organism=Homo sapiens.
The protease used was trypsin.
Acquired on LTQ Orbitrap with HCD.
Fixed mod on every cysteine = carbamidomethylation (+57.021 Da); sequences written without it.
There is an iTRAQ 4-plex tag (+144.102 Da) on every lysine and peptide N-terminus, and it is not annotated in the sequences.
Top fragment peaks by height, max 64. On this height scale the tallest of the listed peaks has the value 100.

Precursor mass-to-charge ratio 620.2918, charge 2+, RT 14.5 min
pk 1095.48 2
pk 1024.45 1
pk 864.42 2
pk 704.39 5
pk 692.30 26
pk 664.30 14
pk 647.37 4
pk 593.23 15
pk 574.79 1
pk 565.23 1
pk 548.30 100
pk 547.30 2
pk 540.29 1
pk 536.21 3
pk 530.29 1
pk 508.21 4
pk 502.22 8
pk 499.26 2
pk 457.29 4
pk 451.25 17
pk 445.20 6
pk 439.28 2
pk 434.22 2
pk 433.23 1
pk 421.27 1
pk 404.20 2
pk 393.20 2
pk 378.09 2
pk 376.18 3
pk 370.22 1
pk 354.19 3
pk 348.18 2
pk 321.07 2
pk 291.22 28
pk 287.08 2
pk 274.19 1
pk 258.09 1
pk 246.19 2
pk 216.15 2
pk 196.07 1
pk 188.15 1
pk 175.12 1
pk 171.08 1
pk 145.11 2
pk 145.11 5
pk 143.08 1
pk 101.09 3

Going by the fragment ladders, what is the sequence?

From precursor m/z 620.2918 and charge 2+, the neutral mass comes to 1238.569 Da.

The y ladder begins at 19.018 (water plus a proton) and is read from the C-terminus:
y1 291.22: +272.20 = K(+144.10)
y2 451.25: +160.03 = C(+57.02)
y3 548.30: +97.05 = P
y4 647.37: +99.07 = V
y5 704.39: +57.02 = G
y6 864.42: +160.03 = C(+57.02)
y7 1024.45: +160.03 = C(+57.02)
Last y -> MH+ (whole peptide): 215.13 = A with the terminal +144.10

b ions read from the N-terminal end; the starting point is a proton (1.007):
b1 216.15: +215.14 = A with the terminal +144.10
b2 376.18: +160.03 = C(+57.02)
b3 536.21: +160.03 = C(+57.02)
b4 593.23: +57.02 = G
b5 692.30: +99.07 = V
Delta mass, final b ion to full peptide (MH+ minus water): 529.27 = a gap that this step does not resolve

The peptide that matches is ACCGVPCK, with a calculated mass of 1238.581 Da.

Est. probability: 99%
Annotation:
ion	m/z
tag ion	145.11
a1	188.15
b1	216.15
internal PC	258.09
y1-NH3	274.19
y1	291.22
internal CC	321.07
a2	348.18
b2	376.18
internal CCG	378.09
y2-H2O	433.23
y2-NH3	434.22
y2	451.25
a3	508.21
y3-H2O	530.29
b3	536.21
y3	548.30
a4	565.23
b4	593.23
y4	647.37
a5	664.30
b5	692.30
y5	704.39
y6	864.42
y7	1024.45